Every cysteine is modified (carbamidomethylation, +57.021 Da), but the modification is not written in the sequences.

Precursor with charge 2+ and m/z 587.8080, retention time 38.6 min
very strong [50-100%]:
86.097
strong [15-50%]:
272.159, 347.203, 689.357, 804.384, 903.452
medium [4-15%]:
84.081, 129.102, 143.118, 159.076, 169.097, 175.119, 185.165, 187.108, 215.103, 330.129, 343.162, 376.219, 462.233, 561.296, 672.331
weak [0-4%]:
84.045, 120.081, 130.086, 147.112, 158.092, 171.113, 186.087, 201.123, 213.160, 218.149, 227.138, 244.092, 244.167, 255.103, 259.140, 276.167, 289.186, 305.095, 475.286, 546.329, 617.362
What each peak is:
175.119  y1 +R
276.167  y2 +T
347.203  y3 +A
462.233  y4 +D
561.296  y5 +V
689.357  y6 +Q
804.384  y7 +D
903.452  y8 +V
159.076  b2 +TG
272.159  b3 +I
158.092  y1-NH3
259.140  y2-NH3
672.331  y6-NH3
244.167  a3
143.118  int(GI-CO)
171.113  int(GI)
185.165  int(IV-CO)
187.108  int(VD-CO)
213.160  int(IV)
215.103  int(VD)
244.092  int(DQ)
343.162  int(VDQ)
84.045  imm. Q-NH3
86.097  imm. L/I
Putative peptide: TGIVDQVDATR, probability 0.99
Chemical formula: C48H83N15O19 | Cleavages seen: 9 of 10 | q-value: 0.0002 | Observed mass: 1173.601 Da | Order taken from the database: T1-G2

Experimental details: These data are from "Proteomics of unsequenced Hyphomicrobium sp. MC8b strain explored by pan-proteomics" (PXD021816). Origin (species): Hyphomicrobium sp. MC8b. Recorded for this sample: strain: MC8b; material: cells; medium: mineral minimal medium; time: exponential phase; genome: PRJEB40967. Proteolysis was carried out with trypsin. The mass spectrometer used for acquisition was Q Exactive HF.